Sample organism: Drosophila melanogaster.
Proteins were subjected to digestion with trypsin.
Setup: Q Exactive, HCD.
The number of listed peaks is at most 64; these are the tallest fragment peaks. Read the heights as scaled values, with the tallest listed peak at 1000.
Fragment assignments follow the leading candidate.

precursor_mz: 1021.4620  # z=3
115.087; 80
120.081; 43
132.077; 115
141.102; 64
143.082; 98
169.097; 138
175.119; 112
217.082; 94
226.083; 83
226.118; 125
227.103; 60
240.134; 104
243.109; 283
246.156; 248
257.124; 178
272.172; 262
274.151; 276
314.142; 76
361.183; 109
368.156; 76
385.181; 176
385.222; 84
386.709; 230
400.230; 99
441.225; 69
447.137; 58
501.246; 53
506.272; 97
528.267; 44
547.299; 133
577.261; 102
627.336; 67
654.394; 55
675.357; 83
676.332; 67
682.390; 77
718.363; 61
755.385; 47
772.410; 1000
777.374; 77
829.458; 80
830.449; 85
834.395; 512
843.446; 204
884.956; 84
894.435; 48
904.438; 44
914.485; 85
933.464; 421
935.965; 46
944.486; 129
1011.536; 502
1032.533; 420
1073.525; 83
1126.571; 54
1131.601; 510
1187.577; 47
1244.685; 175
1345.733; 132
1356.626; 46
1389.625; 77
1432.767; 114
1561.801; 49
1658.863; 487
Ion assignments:
y1 175.119
y2 272.172
y3 400.230
y4 547.299
y4²⁺ 274.151
y5 675.357
y6 772.410
y6²⁺ 386.709
y7 843.446
y8 914.485
y9 1011.536
y9²⁺ 506.272
y10 1126.571
y12 1356.626
b3 385.222
b6 682.390
b7 829.458
b8 944.486
b9 1073.525
b10 1187.577
b12 1389.625
y6-NH3 755.385
b9-H2O²⁺ 528.267
a6 654.394
PAA internal 240.134
TDDD internal 447.137
PQFQ internal 501.246
imm F 120.081
Ranked matches:
1) VERPSIFDENSDSETDDDPAAPQFQPR - 99%
Molecular formula: C129H192N36O51 | Calculated mass: 3061.3537 Da | Precursor neutral mass: 3061.364 Da | Residues whose order the peaks leave open: V1-R3, P4-I6, S11-D12, S13-T15